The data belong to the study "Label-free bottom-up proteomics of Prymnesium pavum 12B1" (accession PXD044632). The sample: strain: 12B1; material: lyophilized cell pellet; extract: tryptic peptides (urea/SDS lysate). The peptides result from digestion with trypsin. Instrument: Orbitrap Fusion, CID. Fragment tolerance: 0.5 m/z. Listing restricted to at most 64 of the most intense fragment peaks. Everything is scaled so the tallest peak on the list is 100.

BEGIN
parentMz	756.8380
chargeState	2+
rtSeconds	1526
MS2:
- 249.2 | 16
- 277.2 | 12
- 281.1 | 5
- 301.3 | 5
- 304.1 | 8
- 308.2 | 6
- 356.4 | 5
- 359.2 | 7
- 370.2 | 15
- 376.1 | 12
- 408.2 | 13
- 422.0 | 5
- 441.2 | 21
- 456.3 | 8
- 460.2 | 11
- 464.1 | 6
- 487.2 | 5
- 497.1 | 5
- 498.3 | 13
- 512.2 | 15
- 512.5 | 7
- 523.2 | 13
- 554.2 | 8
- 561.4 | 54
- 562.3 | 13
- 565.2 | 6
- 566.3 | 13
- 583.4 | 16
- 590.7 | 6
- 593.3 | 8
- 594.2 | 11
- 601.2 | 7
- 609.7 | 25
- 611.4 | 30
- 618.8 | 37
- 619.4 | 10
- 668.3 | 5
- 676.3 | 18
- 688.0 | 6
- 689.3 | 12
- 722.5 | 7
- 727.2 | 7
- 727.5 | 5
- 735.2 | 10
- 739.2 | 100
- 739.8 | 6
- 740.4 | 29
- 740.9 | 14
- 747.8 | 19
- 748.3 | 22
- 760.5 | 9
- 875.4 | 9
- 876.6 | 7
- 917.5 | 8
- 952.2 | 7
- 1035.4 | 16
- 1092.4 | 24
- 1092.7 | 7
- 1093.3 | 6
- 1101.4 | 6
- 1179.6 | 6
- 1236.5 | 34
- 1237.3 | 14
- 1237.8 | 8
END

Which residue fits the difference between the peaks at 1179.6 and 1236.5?
Measured gap 56.9 versus residue mass 57.0: a match to glycine (G).

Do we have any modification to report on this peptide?
Yes, modified as follows: carbamidomethylation on C6.

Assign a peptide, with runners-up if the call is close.
- YLGSGC(+57.02)DAQGQQTK: 99%

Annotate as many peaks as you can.
376.1 [y3+ +QTK], 561.4 [y5+ +GQ], 689.3 [y6+ +Q], 760.5 [y7+ +A], 875.4 [y8+ +D], 1035.4 [y9+ +C(+57.02)], 1092.4 [y10+ +G], 1179.6 [y11+ +S], 1236.5 [y12+ +G], 618.8 [y12++], 277.2 [b2+ +YL], 952.2 [b9+], 359.2 [y3-NH3+], 487.2 [y4-NH3+], 460.2 [b5-H2O+], 735.2 [b7-H2O+], 249.2 [a2+], 747.8 [precursor-H2O++], 562.3 [y5+ 13C], 1237.3 [y12+ 13C]

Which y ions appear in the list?
y3, y5, y6, y7, y8, y9, y10, y11 and y12.

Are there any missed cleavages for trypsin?
Missed cleavages: none.

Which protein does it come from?
Uncharacterized protein (AB1Y20_017079, A0AB34IBL4), residues 300 to 313; it is shared, with other genes numbering 1.